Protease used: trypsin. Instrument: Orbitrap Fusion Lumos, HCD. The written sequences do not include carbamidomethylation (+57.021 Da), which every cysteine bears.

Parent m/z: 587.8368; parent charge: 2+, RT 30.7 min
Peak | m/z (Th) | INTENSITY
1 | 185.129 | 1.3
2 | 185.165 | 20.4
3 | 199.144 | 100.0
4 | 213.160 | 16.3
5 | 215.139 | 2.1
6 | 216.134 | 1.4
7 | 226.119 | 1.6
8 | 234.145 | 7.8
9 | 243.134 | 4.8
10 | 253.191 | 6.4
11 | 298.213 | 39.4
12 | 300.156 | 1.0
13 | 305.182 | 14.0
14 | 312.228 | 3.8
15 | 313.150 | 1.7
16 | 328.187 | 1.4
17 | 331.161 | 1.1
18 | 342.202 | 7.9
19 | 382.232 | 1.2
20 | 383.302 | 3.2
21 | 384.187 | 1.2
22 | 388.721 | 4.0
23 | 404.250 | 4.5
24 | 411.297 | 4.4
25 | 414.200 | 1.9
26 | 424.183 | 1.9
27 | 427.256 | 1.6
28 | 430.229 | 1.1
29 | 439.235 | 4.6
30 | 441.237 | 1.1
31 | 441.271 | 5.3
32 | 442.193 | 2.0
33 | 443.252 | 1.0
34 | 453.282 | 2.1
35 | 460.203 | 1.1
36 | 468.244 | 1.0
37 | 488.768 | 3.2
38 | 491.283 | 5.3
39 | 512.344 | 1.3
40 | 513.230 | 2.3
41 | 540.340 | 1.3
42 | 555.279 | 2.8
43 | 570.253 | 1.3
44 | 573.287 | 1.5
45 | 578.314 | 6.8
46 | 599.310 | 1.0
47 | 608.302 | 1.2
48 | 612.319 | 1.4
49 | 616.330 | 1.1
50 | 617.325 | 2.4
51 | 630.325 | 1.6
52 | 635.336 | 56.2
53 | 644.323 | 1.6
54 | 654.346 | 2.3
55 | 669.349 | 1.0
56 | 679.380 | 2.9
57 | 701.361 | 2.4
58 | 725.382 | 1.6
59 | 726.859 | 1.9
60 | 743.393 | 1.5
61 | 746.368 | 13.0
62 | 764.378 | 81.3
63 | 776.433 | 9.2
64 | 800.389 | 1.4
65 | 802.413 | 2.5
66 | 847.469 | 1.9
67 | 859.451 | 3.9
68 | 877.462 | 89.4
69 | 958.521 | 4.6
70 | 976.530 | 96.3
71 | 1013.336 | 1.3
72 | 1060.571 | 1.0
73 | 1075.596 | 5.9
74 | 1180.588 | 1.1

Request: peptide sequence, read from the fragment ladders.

For the precursor at m/z 587.8368 in charge state 2+, the neutral mass is 1173.659 Da.

y series, reading in from the C-terminus, initial value water plus a proton (19.018):
y2 234.145: +215.127 = a gap consistent with K + S
y3 305.182: +71.037 = A
y4 404.250: +99.068 = V
y5 491.283: +87.033 = S
y6 578.314: +87.031 = S
y7 635.336: +57.022 = G
y8 764.378: +129.042 = E
y9 877.462: +113.084 = L/I
y10 976.530: +99.068 = V
y11 1075.596: +99.066 = V
Spacing between the final y ion and MH+: 99.07 = V

b ions read from the N-terminal end; the starting point is a proton (1.007):
b2 199.144: +198.137 = a mass that would fit V + V
b3 298.213: +99.069 = V
b4 411.297: +113.084 = L/I
b5 540.340: +129.043 = E

Partial sequence: VVVLEGSSVA[215.127]. Each L may be isoleucine.

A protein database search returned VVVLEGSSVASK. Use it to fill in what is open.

215.127: SK, 215.127 by calculation
Total: 1173.661 Da calculated, 1173.659 Da from the precursor.

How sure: 99%
Peak annotations: y2 = 234.145, y3 = 305.182, y4 = 404.250, y5 = 491.283, y6 = 578.314, y7 = 635.336, y8 = 764.378, y9 = 877.462, y9^2 = 439.235, y10 = 976.530, y10^2 = 488.768, y11 = 1075.596, b2 = 199.144, b3 = 298.213, b4 = 411.297, b5 = 540.340, y2-H2O = 216.134, y7-H2O = 617.325, y8-H2O = 746.368, y9-H2O = 859.451, y9-H2O^2 = 430.229, y10-H2O = 958.521, a4 = 383.302, a5 = 512.344, internal VL-CO = 185.165, internal VL = 213.160, internal LE-CO = 215.139, internal LE = 243.134, internal LEG = 300.156, internal VVL = 312.228, internal GSSV = 331.161, internal VLE = 342.202, internal VVLE = 441.271